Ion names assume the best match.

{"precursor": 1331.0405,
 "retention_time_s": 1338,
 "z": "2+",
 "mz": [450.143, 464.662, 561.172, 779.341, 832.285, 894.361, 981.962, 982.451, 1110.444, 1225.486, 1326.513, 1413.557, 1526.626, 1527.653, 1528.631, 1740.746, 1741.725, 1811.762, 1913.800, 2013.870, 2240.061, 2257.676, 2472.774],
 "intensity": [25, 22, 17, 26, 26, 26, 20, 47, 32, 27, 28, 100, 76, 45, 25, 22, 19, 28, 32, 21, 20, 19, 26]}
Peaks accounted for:
  779.341 y7
  894.361 y8
  1110.444 y10
  1225.486 y11
  1326.513 y12
  1413.557 y13
  1526.626 y14
  1740.746 y16
  1811.762 y17
  2013.870 y19
  561.172 b5
  832.285 b8-H2O
Leading candidate: SDDDQSTTADVLSTDTDDSETDAEK (90%)
PTMs: none | Calculated monoisotopic mass: 2660.0580 Da | Mass error: +3.2 ppm | Explained intensity: 59% | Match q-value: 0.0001 | Measured neutral mass: 2660.066 Da | Order not fixed by the main ion series: S1-Q5, D10-V11, T16-D17, S19-K25

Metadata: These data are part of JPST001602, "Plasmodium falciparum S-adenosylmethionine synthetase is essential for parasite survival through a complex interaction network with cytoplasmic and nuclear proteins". The sample: organism: Plasmodium falciparum; strain: NF54; extract: streptavidin pull-down of biotinylated proteins; method: nanoLC-MS/MS Orbitrap Exploris 480 DDA positive mode. Protease for the digest: trypsin. Fragmentation: HCD.